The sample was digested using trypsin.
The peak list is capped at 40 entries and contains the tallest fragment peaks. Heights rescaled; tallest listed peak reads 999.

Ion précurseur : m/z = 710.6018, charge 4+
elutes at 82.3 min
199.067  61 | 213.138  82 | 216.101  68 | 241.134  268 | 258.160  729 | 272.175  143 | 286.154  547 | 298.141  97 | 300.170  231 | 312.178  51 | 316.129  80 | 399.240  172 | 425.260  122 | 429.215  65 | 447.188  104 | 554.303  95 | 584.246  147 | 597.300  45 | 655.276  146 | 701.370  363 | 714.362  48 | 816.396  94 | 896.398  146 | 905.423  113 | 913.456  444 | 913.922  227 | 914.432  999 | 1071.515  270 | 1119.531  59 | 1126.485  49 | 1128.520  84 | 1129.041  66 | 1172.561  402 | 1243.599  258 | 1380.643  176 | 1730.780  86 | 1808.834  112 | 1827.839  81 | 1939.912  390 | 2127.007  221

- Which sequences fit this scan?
    WVLWESVLPGYEHATGTPDFEIHR, 0.99

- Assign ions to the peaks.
  y3²⁺ at 213.138; a2 at 258.160; internal LW-CO at 272.175; b2 at 286.154; internal LW at 300.170; y2 at 312.178; internal WE at 316.129; b3 at 399.240; y3 at 425.260; internal LWE at 429.215; internal PGYE at 447.188; y4 at 554.303; internal PGYEH at 584.246; internal PGYEHA at 655.276; y5 at 701.370; b5 at 714.362; y6 at 816.396; y16-NH3²⁺ at 905.423; y7 at 913.456; y16²⁺ at 913.922; y9 at 1071.515; y20-NH3²⁺ at 1119.531; y10 at 1172.561; y11 at 1243.599; y12 at 1380.643; y16-H2O at 1808.834; y17 at 1939.912

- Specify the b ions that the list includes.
  b2, b3 and b5.

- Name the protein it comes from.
  CobW/HypB/UreG nucleotide-binding domain-containing protein (SMACR_00878, A0A8S8ZRJ2), residues 289 to 312.

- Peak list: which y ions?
  y2, y3, y4, y5, y6, y7, y9, y10, y11, y12, y16 and y17.